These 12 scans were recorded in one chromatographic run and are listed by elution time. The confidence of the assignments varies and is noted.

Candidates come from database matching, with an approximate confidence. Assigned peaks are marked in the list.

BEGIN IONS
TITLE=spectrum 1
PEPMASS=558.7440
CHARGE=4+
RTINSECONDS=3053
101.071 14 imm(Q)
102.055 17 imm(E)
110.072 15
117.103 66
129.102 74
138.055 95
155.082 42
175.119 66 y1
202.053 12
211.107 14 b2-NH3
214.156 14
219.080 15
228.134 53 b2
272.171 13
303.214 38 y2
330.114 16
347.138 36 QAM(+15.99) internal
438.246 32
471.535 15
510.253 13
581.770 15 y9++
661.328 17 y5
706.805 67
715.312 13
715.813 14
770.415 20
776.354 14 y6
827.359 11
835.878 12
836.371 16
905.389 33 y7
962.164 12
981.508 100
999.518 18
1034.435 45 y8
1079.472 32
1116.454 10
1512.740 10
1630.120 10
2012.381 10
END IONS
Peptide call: VQAM(+15.99)QIS(+79.97)SEKEEDDNEKR
Certainty: fair, 65%
Other candidates: VQAM(+15.99)QISS(+79.97)EKEEDDNEKR - speculative, 20%
Same sequence; the site is what is uncertain.

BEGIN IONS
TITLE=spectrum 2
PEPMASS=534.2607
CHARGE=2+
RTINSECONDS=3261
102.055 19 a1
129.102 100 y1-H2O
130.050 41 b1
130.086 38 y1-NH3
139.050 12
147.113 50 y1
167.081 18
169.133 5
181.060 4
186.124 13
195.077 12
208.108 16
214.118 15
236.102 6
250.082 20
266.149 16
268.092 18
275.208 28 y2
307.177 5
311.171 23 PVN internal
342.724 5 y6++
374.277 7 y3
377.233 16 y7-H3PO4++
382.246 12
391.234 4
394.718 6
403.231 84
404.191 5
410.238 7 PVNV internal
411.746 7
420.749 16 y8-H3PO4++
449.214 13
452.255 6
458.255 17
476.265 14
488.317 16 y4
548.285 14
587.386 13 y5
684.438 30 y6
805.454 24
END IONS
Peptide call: (+42.01)-SSS(+79.97)PVNVKK
Certainty: good, 95%
Other candidates: none close
Mods: acetylation on the N-terminus and phosphorylation on S3
Molecular formula: C42H75N12O18P
Precursor error: +0.8 ppm
Intensity explained: 53%

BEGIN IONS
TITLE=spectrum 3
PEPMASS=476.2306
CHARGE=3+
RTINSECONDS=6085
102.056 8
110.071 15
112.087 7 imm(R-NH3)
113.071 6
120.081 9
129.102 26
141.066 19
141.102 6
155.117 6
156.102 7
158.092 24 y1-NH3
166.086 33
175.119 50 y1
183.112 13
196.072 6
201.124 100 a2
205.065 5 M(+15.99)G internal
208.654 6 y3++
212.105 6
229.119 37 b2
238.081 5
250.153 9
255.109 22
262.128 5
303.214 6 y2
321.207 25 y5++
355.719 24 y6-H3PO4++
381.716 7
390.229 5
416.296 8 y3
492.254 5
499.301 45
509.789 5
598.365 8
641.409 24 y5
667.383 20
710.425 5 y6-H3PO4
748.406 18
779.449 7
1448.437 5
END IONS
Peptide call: DLVM(+15.99)GSS(+79.97)PQLKR
Certainty: firm, 99%
Other candidates: none close
Mods: oxidation on M4 and phosphorylation on S7
Molecular formula: C56H100N17O22PS
Precursor error: +0.9 ppm
Intensity explained: 50%

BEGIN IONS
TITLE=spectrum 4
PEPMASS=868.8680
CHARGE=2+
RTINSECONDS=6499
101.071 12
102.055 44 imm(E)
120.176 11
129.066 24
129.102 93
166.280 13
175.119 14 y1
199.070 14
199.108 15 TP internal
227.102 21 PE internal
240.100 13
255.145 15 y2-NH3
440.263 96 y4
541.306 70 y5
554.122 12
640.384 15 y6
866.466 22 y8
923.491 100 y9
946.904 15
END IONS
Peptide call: GSES(+79.97)PEM(+15.99)GPEVTPAPR
Certainty: good, 85%
Other candidates: GS(+79.97)ESPEM(+15.99)GPEVTPAPR - speculative, 5%
Same sequence; the site is what is uncertain.
Mods: phosphorylation on S4 and oxidation on M7
Molecular formula: C68H110N19O30PS
Precursor error: +5.2 ppm
Intensity explained: 67%

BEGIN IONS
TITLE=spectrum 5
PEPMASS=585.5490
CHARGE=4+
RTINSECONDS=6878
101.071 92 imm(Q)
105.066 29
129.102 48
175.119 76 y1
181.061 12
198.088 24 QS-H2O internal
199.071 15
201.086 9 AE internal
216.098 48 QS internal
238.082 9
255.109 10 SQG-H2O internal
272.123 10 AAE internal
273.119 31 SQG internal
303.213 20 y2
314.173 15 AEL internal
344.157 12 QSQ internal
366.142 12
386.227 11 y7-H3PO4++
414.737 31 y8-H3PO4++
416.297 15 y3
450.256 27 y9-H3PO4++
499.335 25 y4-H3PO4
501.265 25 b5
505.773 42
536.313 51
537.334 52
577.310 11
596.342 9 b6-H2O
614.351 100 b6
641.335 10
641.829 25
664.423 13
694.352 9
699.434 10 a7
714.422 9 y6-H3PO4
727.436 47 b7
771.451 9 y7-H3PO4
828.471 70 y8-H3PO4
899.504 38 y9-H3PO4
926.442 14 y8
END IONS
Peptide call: KTAAELLQSQGSQAGGSQT(+79.97)LKR
Certainty: fair, 80%
Other candidates: KTAAELLQSQGSQAGGS(+79.97)QTLKR - speculative, 15%
Same sequence; the site is what is uncertain.

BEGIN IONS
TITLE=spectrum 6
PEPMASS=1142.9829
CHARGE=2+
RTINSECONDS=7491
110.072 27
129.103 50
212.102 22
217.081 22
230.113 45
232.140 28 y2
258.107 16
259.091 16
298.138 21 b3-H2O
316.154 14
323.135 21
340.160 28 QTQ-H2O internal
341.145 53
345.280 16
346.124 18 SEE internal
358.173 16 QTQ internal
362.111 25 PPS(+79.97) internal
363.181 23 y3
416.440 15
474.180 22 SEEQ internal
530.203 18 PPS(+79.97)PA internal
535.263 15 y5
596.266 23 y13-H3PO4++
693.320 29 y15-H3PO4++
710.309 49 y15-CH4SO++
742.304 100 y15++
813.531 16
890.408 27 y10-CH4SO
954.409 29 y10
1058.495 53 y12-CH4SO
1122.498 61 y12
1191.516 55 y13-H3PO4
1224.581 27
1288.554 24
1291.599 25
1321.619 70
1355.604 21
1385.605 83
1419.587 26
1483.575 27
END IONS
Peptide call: VSEEQTQPPS(+79.97)PAGAGM(+15.99)STAMGR
Certainty: good, 90%
Other candidates: none close
Mods: phosphorylation on S10 and oxidation on M16
Molecular formula: C88H146N27O38PS2
Precursor error: +0.5 ppm
Intensity explained: 50%

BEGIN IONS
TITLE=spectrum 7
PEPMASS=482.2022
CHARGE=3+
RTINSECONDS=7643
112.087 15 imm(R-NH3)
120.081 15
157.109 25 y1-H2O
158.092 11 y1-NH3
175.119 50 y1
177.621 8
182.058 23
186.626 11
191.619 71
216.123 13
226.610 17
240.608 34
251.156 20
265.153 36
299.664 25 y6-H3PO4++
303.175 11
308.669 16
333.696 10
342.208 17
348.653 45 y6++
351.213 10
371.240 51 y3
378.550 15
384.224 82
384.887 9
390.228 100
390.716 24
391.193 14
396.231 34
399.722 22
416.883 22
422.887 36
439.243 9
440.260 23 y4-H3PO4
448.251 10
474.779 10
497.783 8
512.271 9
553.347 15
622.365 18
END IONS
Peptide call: DMGSRDSASS(+79.97)VPR
Certainty: tentative, 40%
Other candidates: DMGSRDSAS(+79.97)SVPR - speculative, 25%; DMGSRDS(+79.97)ASSVPR - speculative, 10%; DMGS(+79.97)RDSASSVPR - speculative, 5%
Same sequence; the site is what is uncertain.

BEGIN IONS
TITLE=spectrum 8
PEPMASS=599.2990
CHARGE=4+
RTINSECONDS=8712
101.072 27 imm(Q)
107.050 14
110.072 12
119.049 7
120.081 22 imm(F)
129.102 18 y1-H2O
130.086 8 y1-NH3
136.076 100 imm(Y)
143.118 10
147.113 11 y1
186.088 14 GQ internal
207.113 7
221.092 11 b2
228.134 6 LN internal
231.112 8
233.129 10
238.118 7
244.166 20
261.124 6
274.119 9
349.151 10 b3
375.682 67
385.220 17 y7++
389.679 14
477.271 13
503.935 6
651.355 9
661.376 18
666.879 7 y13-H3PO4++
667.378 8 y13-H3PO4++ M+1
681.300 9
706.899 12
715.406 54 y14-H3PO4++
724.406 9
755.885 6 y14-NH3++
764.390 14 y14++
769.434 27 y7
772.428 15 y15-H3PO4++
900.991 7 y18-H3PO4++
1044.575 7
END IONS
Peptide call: YGQFSGLNPGGRPIT(+79.97)PPRNSAK
Certainty: good, 90%
Other candidates: none close
Mods: phosphorylation on T15
Molecular formula: C102H161N32O33P
Precursor error: +1.1 ppm
Intensity explained: 58%

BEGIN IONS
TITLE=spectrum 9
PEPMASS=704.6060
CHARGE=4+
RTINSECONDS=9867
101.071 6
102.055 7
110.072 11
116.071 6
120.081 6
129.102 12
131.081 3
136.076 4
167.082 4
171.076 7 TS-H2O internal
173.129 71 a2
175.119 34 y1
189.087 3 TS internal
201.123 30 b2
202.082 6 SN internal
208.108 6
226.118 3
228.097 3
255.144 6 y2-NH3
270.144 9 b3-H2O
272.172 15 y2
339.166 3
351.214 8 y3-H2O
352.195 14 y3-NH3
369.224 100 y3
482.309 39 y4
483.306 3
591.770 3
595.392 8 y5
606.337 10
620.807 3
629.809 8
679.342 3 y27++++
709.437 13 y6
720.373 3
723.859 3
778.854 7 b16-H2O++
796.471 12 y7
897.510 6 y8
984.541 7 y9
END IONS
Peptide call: TVSS(+79.97)PPTSPRPGSAATVSASTSNIIPPR
Certainty: speculative, 30%
Other candidates: TVSSPPTS(+79.97)PRPGSAATVSASTSNIIPPR - speculative, 20%; TVS(+79.97)SPPTSPRPGSAATVSASTSNIIPPR - speculative, 15%; TVSSPPTSPRPGSAATVS(+79.97)ASTSNIIPPR - speculative, 10%
Same sequence; the site is what is uncertain.

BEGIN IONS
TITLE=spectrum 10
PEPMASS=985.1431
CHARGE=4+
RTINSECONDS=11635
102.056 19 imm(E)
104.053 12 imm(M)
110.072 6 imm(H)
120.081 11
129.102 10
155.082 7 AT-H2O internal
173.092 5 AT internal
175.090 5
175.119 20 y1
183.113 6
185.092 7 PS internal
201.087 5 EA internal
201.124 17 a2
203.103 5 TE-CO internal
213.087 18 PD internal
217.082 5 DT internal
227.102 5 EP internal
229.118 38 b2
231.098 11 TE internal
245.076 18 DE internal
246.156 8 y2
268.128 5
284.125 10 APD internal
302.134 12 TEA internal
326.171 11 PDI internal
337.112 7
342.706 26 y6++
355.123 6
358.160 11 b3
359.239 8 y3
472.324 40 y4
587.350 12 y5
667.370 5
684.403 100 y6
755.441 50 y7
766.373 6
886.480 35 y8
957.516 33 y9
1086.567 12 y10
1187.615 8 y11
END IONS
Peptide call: IDEPST(+79.97)PYHSM(+15.99)MGDDEDAC(+57.02)SDTEATEAMAPDILAR
Certainty: speculative, 35%
Other candidates: IDEPS(+79.97)TPYHSM(+15.99)MGDDEDAC(+57.02)SDTEATEAMAPDILAR - speculative, 15%; IDEPSTPYHS(+79.97)M(+15.99)MGDDEDAC(+57.02)SDTEATEAMAPDILAR - speculative, 15%; IDEPSTPYHSM(+15.99)MGDDEDAC(+57.02)S(+79.97)DTEATEAMAPDILAR - speculative, 10%
Same sequence; the site is what is uncertain.

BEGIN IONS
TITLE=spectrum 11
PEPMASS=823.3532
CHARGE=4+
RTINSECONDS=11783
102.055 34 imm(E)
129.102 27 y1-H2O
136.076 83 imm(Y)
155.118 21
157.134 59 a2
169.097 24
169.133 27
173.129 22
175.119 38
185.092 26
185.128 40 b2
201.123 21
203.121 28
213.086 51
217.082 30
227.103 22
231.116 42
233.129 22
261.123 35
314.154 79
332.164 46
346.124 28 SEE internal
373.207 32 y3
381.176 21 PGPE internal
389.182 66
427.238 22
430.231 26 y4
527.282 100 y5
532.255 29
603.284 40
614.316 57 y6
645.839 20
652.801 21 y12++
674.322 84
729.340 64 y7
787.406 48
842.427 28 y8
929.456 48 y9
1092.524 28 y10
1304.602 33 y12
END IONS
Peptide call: ALSEEMADTLEEGSAS(+79.97)PTSPDYSLDSPGPEK
Certainty: speculative, 35%
Other candidates: ALSEEMADTLEEGSASPTS(+79.97)PDYSLDSPGPEK - speculative, 15%; ALS(+79.97)EEMADTLEEGSASPTSPDYSLDSPGPEK - speculative, 15%; ALSEEMADTLEEGS(+79.97)ASPTSPDYSLDSPGPEK - speculative, 10%
Same sequence; the site is what is uncertain.

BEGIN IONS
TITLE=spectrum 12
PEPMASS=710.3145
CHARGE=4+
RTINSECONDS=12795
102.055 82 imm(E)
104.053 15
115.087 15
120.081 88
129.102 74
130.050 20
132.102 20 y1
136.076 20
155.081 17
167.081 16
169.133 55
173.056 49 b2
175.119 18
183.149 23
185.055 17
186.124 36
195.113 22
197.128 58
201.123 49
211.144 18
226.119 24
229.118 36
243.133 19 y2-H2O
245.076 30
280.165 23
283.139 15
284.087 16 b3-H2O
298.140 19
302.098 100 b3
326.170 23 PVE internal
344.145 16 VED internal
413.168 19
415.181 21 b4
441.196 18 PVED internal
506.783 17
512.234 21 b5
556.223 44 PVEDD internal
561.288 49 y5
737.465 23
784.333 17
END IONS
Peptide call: DGELPVEDDIDLS(+79.97)DVELDDLGKDEL
Certainty: good, 90%
Other candidates: none close
Mods: phosphorylation on S13
Molecular formula: C116H185N26O54P
Precursor error: +0.8 ppm
Intensity explained: 38%

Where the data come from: Taxon: Homo sapiens. Cells lysed in guanidine HCl, trypsin digested, desalted on C18, phosphopeptides enriched by Fe3+-IMAC; nanoLC 3.5 h gradient on C18, Q Exactive Plus, data-dependent HCD, label-free. The proteins were cleaved with trypsin. Acquisition details: instrument Q Exactive Plus, fragmentation HCD.